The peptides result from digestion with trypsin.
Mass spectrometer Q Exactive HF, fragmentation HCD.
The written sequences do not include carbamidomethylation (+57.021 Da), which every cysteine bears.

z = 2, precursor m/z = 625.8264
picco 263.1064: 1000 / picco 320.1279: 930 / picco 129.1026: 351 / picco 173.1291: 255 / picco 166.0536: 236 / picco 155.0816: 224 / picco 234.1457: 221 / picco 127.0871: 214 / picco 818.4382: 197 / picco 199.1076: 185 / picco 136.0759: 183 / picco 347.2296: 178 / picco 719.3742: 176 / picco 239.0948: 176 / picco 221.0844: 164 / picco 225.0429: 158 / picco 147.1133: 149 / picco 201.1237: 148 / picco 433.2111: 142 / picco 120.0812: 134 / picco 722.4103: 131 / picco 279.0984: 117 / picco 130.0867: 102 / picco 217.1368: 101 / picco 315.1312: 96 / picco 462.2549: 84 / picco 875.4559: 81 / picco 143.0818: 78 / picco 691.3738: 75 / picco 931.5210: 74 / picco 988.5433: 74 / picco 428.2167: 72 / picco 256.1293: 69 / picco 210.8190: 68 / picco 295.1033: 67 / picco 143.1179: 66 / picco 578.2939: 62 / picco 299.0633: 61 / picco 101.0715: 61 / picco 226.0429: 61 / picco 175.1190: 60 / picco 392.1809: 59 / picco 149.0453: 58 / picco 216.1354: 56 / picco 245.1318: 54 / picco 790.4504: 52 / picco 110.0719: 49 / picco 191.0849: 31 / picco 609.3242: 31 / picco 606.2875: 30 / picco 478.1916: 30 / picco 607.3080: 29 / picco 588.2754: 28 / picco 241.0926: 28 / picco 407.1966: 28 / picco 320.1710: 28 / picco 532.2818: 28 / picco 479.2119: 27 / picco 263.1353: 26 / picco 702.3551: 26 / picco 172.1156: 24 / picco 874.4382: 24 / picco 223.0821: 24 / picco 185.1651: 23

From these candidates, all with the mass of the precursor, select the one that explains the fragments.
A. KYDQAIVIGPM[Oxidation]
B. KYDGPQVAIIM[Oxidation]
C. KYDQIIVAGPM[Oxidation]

It's A: KYDQAIVIGPM[Oxidation]. Matches among the b and y ions: 11 for A, 2 for B and 6 for C.

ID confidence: almost certain
Explained peaks: 166.0536 (y1 +M[Oxidation]) | 263.1064 (y2 +P) | 320.1279 (y3 +G) | 433.2111 (y4 +I) | 532.2818 (y5 +V) | 407.1966 (b3 +KYD) | 606.2875 (b5 +QA) | 719.3742 (b6 +I) | 818.4382 (b7 +V) | 931.5210 (b8 +I) | 988.5433 (b9 +G) | 199.1076 (y2-64) | 256.1293 (y3-64) | 588.2754 (b5-18) | 702.3551 (b6-17) | 578.2939 (a5) | 691.3738 (a6) | 790.4504 (a7) | 127.0871 (int. GP-28) | 155.0816 (int. GP) | 279.0984 (int. YD) | 315.1312 (int. DQA) | 428.2167 (int. DQAI) | 478.1916 (int. YDQA) | 101.0715 (immonium Q) | 136.0759 (immonium Y)